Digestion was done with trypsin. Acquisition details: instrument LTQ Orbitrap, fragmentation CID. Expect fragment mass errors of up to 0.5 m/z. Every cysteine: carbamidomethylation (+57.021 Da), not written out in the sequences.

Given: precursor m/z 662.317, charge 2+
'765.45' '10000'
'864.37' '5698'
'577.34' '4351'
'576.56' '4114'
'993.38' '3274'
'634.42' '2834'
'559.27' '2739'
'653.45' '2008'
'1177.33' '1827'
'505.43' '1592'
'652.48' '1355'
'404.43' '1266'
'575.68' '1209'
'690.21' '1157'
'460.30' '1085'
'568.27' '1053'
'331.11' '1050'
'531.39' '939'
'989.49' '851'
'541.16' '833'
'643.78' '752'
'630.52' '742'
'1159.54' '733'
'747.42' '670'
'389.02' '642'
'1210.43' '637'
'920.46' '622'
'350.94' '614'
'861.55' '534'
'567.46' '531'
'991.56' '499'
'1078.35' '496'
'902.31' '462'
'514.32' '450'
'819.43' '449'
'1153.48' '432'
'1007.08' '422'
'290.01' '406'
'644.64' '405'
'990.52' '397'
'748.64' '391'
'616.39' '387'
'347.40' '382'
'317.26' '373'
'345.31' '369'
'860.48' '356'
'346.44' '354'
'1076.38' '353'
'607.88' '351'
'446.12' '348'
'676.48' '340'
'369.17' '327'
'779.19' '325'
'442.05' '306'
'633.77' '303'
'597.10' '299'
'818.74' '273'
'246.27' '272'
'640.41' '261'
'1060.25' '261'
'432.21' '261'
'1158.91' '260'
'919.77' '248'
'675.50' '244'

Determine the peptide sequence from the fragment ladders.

Precursor at m/z 662.317 and 2+, hence neutral mass 1322.619 Da.

y series, C-terminal end first, starting from the mass of water plus a proton (19.018):
y2 246.27: +227.25 = maybe A + R, or K/Q + V, or L/I + N; order not shown
y3 317.26: +70.99 = A
y4 404.43: +87.17 = S
y5 505.43: +101.00 = T
y6 634.42: +128.99 = E
y7 765.45: +131.03 = M
y8 864.37: +98.92 = V
y9 993.38: +129.01 = E
y10 1153.48: +160.10 = C(+57.02)
y11 1210.43: +56.95 = G
From the final y ion to the full peptide (MH+): 113.20 = L/I

The b ladder begins at 1.007 (a proton) and is read from the N-terminus:
b ion 331.11: +330.10 = a stretch of undetermined residues
b ion 460.30: +129.19 = E
b ion 559.27: +98.97 = V
b ion 690.21: +130.94 = M
b ion 819.43: +129.22 = E
b ion 920.46: +101.03 = T
b ion 1078.35: +157.89 = maybe A + S, or G + T; order not shown
b ion 1177.33: +98.98 = V
What is left from the last b ion to MH+ less water: 128.29 = K/Q

Record: peptide LGCEVMETSAVK, matched; mass 1322.621 Da, calculated. Caveat: nothing in these steps tells L from I or K from Q.

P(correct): 99%
Peak identities:
y7: 765.45
y8: 864.37
y10++: 577.34
y9: 993.38
y6: 634.42
b5: 559.27
prec-H2O++: 653.45
b11: 1177.33
y5: 505.43
y4: 404.43
b6: 690.21
b4: 460.30
y10-H2O++: 568.27
b3: 331.11
a5: 531.39
b9-H2O: 989.49
b5-H2O: 541.16
b11-H2O: 1159.54
y7-H2O: 747.42
y11: 1210.43
b8: 920.46
b10: 1078.35
b8-H2O: 902.31
b7: 819.43
y10: 1153.48
b9-H2O isotope: 990.52
y6-H2O: 616.39
y3: 317.26
b4-H2O: 442.05
y2: 246.27
a4: 432.21